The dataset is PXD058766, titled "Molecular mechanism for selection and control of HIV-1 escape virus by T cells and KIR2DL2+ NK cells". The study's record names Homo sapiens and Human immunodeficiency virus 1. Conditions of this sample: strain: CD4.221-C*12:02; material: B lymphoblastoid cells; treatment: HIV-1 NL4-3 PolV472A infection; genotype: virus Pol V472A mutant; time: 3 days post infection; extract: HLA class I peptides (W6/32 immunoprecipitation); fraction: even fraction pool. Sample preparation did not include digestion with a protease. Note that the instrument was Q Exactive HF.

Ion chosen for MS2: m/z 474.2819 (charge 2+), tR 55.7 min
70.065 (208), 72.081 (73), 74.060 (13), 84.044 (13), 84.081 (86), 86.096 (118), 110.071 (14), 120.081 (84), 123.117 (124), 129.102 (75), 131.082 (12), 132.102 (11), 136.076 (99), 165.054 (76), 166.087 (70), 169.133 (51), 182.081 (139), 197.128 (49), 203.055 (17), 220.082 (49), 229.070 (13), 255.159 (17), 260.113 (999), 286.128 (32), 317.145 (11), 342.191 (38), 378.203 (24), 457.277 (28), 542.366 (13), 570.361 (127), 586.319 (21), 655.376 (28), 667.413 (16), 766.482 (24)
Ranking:
  KTVQIPVY: leaning
  KASGILPVY: doubtful
Neutral mass: 946.549 Da
Ions assigned under the best match:
mz,ion
70.065,imm. P
72.081,imm. V
74.060,imm. T
84.044,imm. Q-17
84.081,imm. K-17
86.096,imm. L/I
136.076,imm. Y
182.081,y1
378.203,y3
457.277,b4
542.366,a5
570.361,b5
667.413,b6
766.482,b7